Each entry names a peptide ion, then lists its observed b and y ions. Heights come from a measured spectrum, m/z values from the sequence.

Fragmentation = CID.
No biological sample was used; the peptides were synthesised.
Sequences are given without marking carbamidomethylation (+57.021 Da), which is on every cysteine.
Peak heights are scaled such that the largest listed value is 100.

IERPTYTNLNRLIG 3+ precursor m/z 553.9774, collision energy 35
189.123 → 2 y2
380.703 → 1 b6++
400.243 → 1 y7++
431.227 → 4 b7++
450.767 → 2 y8++
458.309 → 1 y4
488.248 → 6 b8++
532.298 → 1 y9++
544.790 → 5 b9++
572.352 → 11 y5
601.812 → 2 b10++
679.862 → 5 b11++
685.436 → 3 y6
709.399 → 2 y12++
736.404 → 100 b12++
760.399 → 2 b6
792.946 → 5 b13++
799.478 → 3 y7
975.489 → 1 b8

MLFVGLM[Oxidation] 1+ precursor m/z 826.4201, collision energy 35
245.132 → 2 b2
279.137 → 6 y2
336.159 → 19 y3
392.200 → 18 b3
435.227 → 48 y4
491.269 → 15 b4
548.290 → 27 b5
582.296 → 49 y5
661.374 → 100 b6
695.380 → 2 y6

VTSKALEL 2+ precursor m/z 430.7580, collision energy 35
132.102 → 11 y1
201.123 → 36 b2
261.145 → 6 y2
365.211 → 15 b7++
374.229 → 4 y3
381.224 → 2 y7++
416.250 → 6 b4
573.361 → 4 y5
600.372 → 19 b6
660.393 → 100 y6
729.414 → 55 b7
761.440 → 15 y7

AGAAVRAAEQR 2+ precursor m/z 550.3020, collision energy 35
175.119 → 5 y1
200.103 → 4 b3
271.140 → 4 b4
303.178 → 69 y2
365.701 → 2 y6++
370.208 → 2 b5
415.236 → 3 y7++
432.220 → 3 y3
450.754 → 2 y8++
486.273 → 8 y9++
503.257 → 6 y4
514.783 → 2 y10++
526.310 → 7 b6
574.294 → 16 y5
597.347 → 4 b7
668.384 → 9 b8
797.426 → 100 b9
925.485 → 16 b10

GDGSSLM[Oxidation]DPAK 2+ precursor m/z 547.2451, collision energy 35
173.056 → 4 b2
218.150 → 2 y2
230.077 → 4 b3
289.136 → 2 y5++
315.203 → 48 y3
317.109 → 15 b4
389.194 → 4 y7++
404.141 → 8 b5
430.230 → 42 y4
432.710 → 6 y8++
461.221 → 42 y9++
517.225 → 17 b6
518.734 → 8 y10++
577.265 → 65 y5
664.261 → 10 b7
690.349 → 60 y6
777.381 → 100 y7
779.288 → 38 b8
864.413 → 15 y8
921.435 → 15 y9
947.378 → 8 b10

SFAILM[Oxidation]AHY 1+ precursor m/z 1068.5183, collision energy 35
306.145 → 1 b3
319.140 → 10 y2
390.177 → 9 y3
419.229 → 4 b4
532.313 → 5 b5
537.213 → 17 y4
650.297 → 29 y5
679.348 → 8 b6
750.385 → 21 b7
763.381 → 12 y6
834.418 → 17 y7
887.444 → 100 b8